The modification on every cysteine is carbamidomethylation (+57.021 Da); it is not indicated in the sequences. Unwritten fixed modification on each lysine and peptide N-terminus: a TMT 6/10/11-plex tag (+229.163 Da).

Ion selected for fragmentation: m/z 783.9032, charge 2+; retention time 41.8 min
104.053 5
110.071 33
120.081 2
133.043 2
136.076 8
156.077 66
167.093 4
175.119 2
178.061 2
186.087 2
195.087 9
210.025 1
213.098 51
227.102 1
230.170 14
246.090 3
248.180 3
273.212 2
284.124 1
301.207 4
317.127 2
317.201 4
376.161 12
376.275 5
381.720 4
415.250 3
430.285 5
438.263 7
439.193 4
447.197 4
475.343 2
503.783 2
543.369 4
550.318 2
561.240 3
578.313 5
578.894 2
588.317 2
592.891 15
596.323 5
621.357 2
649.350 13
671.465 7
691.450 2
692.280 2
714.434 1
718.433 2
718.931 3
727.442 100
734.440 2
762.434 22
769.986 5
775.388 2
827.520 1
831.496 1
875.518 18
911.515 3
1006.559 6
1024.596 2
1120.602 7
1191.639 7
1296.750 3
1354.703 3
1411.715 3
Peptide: ANYALLMNAYGH
Posterior probability: 99%
Mods: only the fixed ones
Molecular formula: C68[13C]4H108N17[15N]O19S
Explained intensity: 60%
Bond coverage: 11 of 11
Cleavage: one end was not made by the enzyme
Stretches of unproven order: none
Fragment assignments:
Imm-M 104.053
Imm-H 110.071
Imm-Y 136.076
y1 156.077
NA internal 186.087
y2-H2O 195.087
y2 213.098
intact tag 230.170
MN internal 246.090
a1 273.212
b1 301.207
MNA internal 317.127
y3 376.161
b2 415.250
y4 447.197
a3 550.318
y5 561.240
b3 578.313
a4 621.357
b4 649.350
y6 692.280
a5 734.440
b5 762.434
p-NH3(2+) 775.388
b6 875.518
b7 1006.559
b8 1120.602
b9 1191.639
b10 1354.703
b11 1411.715

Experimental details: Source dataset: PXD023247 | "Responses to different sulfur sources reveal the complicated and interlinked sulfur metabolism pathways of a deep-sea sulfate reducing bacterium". The sample derives from Oceanidesulfovibrio marinus. Recorded for this sample: run type: fraction series; strain: CS1; material: cells. The sample was digested using trypsin. MS2 spectra: HCD, acquired on Q Exactive Plus.